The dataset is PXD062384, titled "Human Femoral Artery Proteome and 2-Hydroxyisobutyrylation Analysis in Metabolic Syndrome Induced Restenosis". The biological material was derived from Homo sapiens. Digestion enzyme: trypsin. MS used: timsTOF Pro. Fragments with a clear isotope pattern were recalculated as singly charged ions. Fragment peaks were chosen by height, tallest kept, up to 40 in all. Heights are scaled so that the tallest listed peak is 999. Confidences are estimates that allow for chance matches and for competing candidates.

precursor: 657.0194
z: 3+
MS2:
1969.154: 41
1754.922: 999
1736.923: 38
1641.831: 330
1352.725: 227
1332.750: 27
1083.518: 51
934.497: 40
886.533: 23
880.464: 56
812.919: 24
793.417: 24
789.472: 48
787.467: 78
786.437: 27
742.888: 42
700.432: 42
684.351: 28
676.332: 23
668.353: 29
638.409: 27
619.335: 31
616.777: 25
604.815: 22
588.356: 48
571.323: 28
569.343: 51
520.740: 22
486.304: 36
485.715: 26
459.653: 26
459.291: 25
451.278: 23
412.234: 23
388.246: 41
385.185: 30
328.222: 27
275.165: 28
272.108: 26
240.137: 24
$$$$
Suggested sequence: TILGTMPAFEVSLQALQK with a sodium ion in place of a proton (+21.982 Da) (unlocalised) [0.40] or something unlisted [0.60]
Precursor neutral mass: 1968.036 Da
Peak identities: {"b3": 328.222, "y4": 459.291, "y11-H2O 2+": 619.335, "y12-NH3 2+": 668.353, "y6": 700.432, "y7": 787.467, "y15-NH3 2+": 812.919, "y8": 886.533, "y17 2+": 934.497, "b10": 1083.518, "y12": 1352.725, "y15": 1641.831, "y16-H2O": 1736.923, "y16": 1754.922}